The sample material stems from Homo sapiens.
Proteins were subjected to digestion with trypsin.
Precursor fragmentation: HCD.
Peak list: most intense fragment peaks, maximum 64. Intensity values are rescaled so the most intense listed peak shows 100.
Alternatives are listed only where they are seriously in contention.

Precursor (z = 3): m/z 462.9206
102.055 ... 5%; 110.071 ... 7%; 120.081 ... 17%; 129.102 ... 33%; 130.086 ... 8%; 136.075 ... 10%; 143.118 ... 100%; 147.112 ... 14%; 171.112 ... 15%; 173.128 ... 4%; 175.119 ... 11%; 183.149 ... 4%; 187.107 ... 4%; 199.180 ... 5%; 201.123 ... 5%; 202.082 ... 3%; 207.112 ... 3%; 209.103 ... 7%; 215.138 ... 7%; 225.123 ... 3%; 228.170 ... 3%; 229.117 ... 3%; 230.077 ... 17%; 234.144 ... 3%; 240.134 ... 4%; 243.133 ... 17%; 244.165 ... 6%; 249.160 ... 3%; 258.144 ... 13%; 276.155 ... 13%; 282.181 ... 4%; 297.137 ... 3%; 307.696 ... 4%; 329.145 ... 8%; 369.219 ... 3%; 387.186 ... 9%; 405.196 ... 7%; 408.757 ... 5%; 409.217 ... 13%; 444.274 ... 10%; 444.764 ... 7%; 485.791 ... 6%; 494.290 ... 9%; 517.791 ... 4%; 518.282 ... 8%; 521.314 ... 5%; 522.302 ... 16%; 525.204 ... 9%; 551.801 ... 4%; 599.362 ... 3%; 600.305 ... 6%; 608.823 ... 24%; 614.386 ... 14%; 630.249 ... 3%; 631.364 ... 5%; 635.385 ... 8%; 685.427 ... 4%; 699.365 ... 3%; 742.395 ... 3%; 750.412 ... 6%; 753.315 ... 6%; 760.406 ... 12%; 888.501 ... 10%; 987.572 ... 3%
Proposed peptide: GINDVKELIEEK
Confidence: near certain
Modified residues: none
Theoretical neutral mass: 1385.7402 Da
Bonds covered: 10 of 11
Protein match: Kynurenine/alpha-aminoadipate aminotransferase, mitochondrial (AADAT, Q8N5Z0)
Organism: Homo sapiens
Neutral mass: 1385.740 Da
Order not shown by the fragments: G1-I2
Peaks accounted for: 147.112 = y1 | 276.155 = y2 | 405.196 = y3 | 518.282 = y4 | 631.364 = y5 | 760.406 = y6 | 888.501 = y7 | 987.572 = y8 | 494.290 = y8^2+ | 551.801 = y9^2+ | 608.823 = y10^2+ | 171.112 = b2 | 129.102 = y1-18 | 130.086 = y1-17 | 258.144 = y2-18 | 387.186 = y3-18 | 742.395 = y6-18 | 600.305 = y10-17^2+ | 143.118 = a2 | 202.082 = ND-28 internal | 215.138 = EL-28 internal | 225.123 = EL-18 internal | 228.170 = VK internal | 230.077 = ND internal | 243.133 = EL internal | 329.145 = NDV internal | 102.055 = imm(E)